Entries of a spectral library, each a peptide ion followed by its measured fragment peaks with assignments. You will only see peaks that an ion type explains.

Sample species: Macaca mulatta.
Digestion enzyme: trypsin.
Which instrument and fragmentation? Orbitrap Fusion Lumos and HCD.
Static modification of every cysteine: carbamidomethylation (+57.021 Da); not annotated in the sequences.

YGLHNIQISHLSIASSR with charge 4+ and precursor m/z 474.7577
175.119, 290 "y1"
223.155, 92 "internal-LH-CO"
251.150, 112 "internal-LH"
308.170, 109 "internal-GLH"
338.183, 128 "internal-ISH"
349.185, 277 "y3"
420.221, 424 "y4"
435.742, 166 "y8++"
533.310, 285 "y5"
535.807, 159 "y10++"
573.306, 90 "b10-H2O++"
578.324, 166 "y16+++"
585.272, 116 "b5"
591.322, 234 "y11-NH3++"
620.338, 999 "y6"
673.360, 128 "b12-H2O++"
673.841, 131 "b12-NH3++"
733.422, 389 "y7"
957.508, 151 "y9"
Chance of being right: 99%